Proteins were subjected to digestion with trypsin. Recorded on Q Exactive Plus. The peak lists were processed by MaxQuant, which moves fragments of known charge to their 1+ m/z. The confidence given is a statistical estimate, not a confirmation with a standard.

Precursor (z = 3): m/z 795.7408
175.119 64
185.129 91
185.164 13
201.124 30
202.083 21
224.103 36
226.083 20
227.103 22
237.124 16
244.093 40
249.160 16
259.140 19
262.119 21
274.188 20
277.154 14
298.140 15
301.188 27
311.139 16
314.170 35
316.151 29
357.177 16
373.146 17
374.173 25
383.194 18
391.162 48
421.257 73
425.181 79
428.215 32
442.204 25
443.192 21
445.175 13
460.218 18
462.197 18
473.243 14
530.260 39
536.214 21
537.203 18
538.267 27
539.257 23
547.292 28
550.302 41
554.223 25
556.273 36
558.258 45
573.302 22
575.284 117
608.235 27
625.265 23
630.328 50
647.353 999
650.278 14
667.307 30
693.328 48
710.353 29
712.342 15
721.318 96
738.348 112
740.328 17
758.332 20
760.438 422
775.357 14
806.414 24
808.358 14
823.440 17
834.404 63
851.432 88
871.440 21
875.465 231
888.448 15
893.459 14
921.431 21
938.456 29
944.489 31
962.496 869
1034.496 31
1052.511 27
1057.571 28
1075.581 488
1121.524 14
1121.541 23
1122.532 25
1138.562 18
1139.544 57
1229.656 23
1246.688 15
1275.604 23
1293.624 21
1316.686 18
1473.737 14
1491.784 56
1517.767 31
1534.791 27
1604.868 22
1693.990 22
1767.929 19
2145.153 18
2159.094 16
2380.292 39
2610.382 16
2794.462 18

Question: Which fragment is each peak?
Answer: [(175.119, "y1"), (274.188, "y2"), (421.257, "y3"), (550.302, "y4"), (647.353, "y5"), (760.438, "y6"), (875.465, "y7"), (962.496, "y8"), (1075.581, "y9"), (1246.688, "y10"), (1534.791, "y13"), (185.129, "b2"), (314.170, "b3"), (428.215, "b4"), (575.284, "b5"), (738.348, "b6"), (851.432, "b7"), (938.456, "b8"), (1052.511, "b9"), (1139.544, "b10"), (630.328, "y5-NH3"), (944.489, "y8-H2O"), (473.243, "y8-NH3²⁺"), (1057.571, "y9-H2O"), (1229.656, "y10-NH3"), (1316.686, "y11-NH3"), (1517.767, "y13-NH3"), (558.258, "b5-NH3"), (721.318, "b6-NH3"), (834.404, "b7-NH3"), (921.431, "b8-NH3"), (1034.496, "b9-H2O"), (1121.524, "b10-H2O"), (1293.624, "b11-NH3"), (547.292, "a5"), (710.353, "a6"), (823.440, "a7"), (201.124, "IS internal"), (202.083, "SN internal"), (226.083, "EN-H2O internal"), (227.103, "PE internal"), (244.093, "EN internal"), (249.160, "YI-CO internal"), (259.140, "SK(carb) internal"), (262.119, "NF internal"), (277.154, "YI internal"), (298.140, "ISD-H2O internal"), (311.139, "FY internal"), (316.151, "ISD internal"), (357.177, "IEN internal"), (374.173, "PEF internal"), (391.162, "ENF internal"), (425.181, "NFY internal"), (460.218, "SNSK(carb) internal"), (538.267, "NFYI internal"), (554.223, "ENFY internal")]

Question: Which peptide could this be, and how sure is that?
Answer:
1. AIENFYISNSK(carb)ISDIPEFVR | 0.90